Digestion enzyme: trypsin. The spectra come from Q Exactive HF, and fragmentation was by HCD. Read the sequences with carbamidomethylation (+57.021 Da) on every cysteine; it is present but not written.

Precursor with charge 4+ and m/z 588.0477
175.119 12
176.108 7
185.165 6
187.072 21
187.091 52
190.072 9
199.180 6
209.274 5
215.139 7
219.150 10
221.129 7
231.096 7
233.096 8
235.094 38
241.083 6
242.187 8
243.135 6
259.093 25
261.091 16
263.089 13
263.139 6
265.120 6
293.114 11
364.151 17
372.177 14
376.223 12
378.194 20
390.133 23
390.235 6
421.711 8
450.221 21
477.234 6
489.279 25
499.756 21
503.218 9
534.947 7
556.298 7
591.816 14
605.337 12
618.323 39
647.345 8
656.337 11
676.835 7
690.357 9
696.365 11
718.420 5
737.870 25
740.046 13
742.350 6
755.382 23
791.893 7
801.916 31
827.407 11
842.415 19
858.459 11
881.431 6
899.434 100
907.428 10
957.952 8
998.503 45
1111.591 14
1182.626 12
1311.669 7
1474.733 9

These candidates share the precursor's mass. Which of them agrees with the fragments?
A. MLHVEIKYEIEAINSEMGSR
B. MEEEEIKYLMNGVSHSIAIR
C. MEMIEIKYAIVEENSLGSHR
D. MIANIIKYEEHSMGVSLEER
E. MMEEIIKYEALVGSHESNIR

E; MMEEIIKYEALVGSHESNIR.

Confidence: secure, 99%
What each peak is:
899.434: y8
998.503: y9
618.323: y5
235.094: a2
801.916: y14(2+)
259.093: internal EE
737.870: y13(2+)
489.279: y4
755.382: y6
390.133: internal MEE
450.221: y8(2+)
499.756: y9(2+)
378.194: y6(2+)
842.415: y7
364.151: internal YEA
261.091: internal ME
1111.591: y10
591.816: y11(2+)
372.177: internal EEI
263.089: b2
740.046: y19(3+)
175.119: y1
1182.626: y11
293.114: internal YE
858.459: y15(2+)
656.337: y12(2+)
696.365: y18(3+)
503.218: internal MEEI
1474.733: y13
242.187: internal IK
233.096: internal ME-CO
421.711: y7(2+)
1311.669: y12
231.096: internal EE-CO
215.139: internal EI-CO
534.947: y14(3+)
556.298: y10(2+)
241.083: internal EE-H2O
265.120: internal YE-CO
477.234: internal YEAL
243.135: internal EI
881.431: y8-H2O